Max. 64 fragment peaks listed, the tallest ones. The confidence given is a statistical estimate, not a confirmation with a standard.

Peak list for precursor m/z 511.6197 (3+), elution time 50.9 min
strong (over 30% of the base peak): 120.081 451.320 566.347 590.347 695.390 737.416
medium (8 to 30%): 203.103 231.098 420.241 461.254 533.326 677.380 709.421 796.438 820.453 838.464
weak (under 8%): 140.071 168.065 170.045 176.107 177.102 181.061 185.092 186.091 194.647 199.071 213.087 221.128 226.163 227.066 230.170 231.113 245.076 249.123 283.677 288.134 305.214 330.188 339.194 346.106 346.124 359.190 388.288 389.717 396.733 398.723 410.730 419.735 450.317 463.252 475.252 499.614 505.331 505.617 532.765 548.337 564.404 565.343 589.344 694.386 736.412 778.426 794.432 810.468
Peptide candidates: {"[TMTpro]-DLGFTEDK[TMTpro]": "99%"}
Molecular formula: C56[13C]14H111N11[15N]4O22
Matched intensity: 86%
Protein match: Protein bassoon (Bsn, O88737)
Organism: Mus musculus
Measured neutral mass: 1531.837 Da
Order not fixed by the main ion series: none
Peaks accounted for: y(1) = 451.320, y(1)^2 = 226.163, y(2) = 566.347, y(2)^2 = 283.677, y(3) = 695.390, y(4) = 796.438, y(4)^2 = 398.723, b(1) = 420.241, b(2) = 533.326, b(3) = 590.347, b(4) = 737.416, b(5) = 838.464, y(2)-H2O = 548.337, y(3)-H2O = 677.380, y(3)-H2O^2 = 339.194, y(4)-H2O = 778.426, y(4)-H2O^2 = 389.717, y(5)-H2O^2 = 463.252, b(5)-H2O = 820.453, a(2) = 505.331, a(4) = 709.421, a(5) = 810.468, prec-H2O^3 = 505.617, TE-CO internal = 203.103, TE-H2O internal = 213.087, FT-CO internal = 221.128, ED-H2O internal = 227.066, TE internal = 231.098, FT-H2O internal = 231.113, ED internal = 245.076, FT internal = 249.123, TED internal = 346.124, imm F = 120.081, intact tag = 305.214

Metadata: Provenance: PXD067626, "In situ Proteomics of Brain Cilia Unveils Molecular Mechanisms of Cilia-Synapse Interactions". Sample from Mus musculus. Sample conditions: extract: streptavidin-enriched biotinylated proteins; fraction: fraction 4. Protease used: trypsin. Spectra were acquired by HCD fragmentation.